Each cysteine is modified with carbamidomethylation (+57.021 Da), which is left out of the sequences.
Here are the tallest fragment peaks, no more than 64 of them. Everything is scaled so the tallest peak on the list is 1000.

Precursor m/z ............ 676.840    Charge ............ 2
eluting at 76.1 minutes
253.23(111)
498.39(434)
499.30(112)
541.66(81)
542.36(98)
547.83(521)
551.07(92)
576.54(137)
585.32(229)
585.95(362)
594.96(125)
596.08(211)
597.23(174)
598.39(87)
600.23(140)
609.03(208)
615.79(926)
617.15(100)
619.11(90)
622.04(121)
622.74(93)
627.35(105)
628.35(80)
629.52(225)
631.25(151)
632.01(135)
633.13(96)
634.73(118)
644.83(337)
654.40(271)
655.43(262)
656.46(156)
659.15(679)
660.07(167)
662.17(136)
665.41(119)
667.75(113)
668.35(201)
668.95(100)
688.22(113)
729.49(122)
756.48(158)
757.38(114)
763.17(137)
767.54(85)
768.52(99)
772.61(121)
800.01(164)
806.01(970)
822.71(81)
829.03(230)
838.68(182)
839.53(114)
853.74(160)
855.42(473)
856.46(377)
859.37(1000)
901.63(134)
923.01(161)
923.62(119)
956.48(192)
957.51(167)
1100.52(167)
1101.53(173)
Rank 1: RLEDLEVTGSSF
Match confidence: almost certain, 99%
Could also be: -
PTMs: none
Matched intensity: 15%
Cleavages seen: 5 of 11
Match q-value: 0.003
Species: Homo sapiens
Observed mass: 1351.665 Da
Cleavage: one end was not made by the enzyme
Order not shown by the fragments: R1-L5, G9-S10, S11-F12
Assigned peaks:
253.23(111) b2-NH3 or y2
498.39(434) y5 or b9-H2O++
499.30(112) none
541.66(81) none
542.36(98) none
547.83(521) none
551.07(92) none
576.54(137) none
585.32(229) none
585.95(362) none
594.96(125) none
596.08(211) none
597.23(174) y6
598.39(87) y6 isotope
600.23(140) none
609.03(208) none
615.79(926) none
617.15(100) none
619.11(90) none
622.04(121) none
622.74(93) none
627.35(105) b5
628.35(80) none
629.52(225) none
631.25(151) none
632.01(135) none
633.13(96) none
634.73(118) none
644.83(337) none
654.40(271) none
655.43(262) none
656.46(156) none
659.15(679) none
660.07(167) none
662.17(136) none
665.41(119) none
667.75(113) precursor-H2O++
668.35(201) none
668.95(100) none
688.22(113) none
729.49(122) none
756.48(158) b6
757.38(114) none
763.17(137) none
767.54(85) none
768.52(99) none
772.61(121) none
800.01(164) none
806.01(970) none
822.71(81) none
829.03(230) none
838.68(182) none
839.53(114) none
853.74(160) none
855.42(473) b7
856.46(377) none
859.37(1000) none
901.63(134) none
923.01(161) none
923.62(119) none
956.48(192) b8
957.51(167) none
1100.52(167) b10
1101.53(173) none

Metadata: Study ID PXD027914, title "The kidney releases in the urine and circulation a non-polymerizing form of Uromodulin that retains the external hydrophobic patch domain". The sample analysed here came from Homo sapiens. Experimental condition: method: Orbitrap Fusion Lumos, chymotrypsin digest, CID. The peptides come from proteins digested with chymotrypsin. Precursor fragmentation: CID. Expect fragment mass errors of up to 0.5 m/z.